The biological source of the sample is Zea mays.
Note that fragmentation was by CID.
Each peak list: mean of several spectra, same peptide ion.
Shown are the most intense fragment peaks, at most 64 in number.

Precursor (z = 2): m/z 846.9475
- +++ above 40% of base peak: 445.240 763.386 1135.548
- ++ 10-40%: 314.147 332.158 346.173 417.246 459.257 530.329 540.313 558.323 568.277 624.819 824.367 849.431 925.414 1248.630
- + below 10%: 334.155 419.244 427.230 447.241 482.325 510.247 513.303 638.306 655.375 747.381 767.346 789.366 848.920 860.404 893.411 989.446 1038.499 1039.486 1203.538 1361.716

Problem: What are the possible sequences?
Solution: VTMILPLTGEQYAEK
Posterior probability: 0.99

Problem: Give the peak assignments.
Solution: 314.147 [b3-H2O], 332.158 [b3], 346.173 [internal TMI], 417.246 [a4], 427.230 [b4-H2O], 445.240 [b4], 459.257 [internal TMIL], 510.247 [y4], 530.329 [a5], 540.313 [b5-H2O], 558.323 [b5], 568.277 [y10++], 624.819 [y11++], 638.306 [y5], 655.375 [b6], 767.346 [y6], 824.367 [y7], 925.414 [y8], 1038.499 [y9], 1135.548 [y10], 1248.630 [y11], 1361.716 [y12]

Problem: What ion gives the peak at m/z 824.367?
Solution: m/z 824.367 = y7; the last 7 residues (GEQYAEK), charge 1+.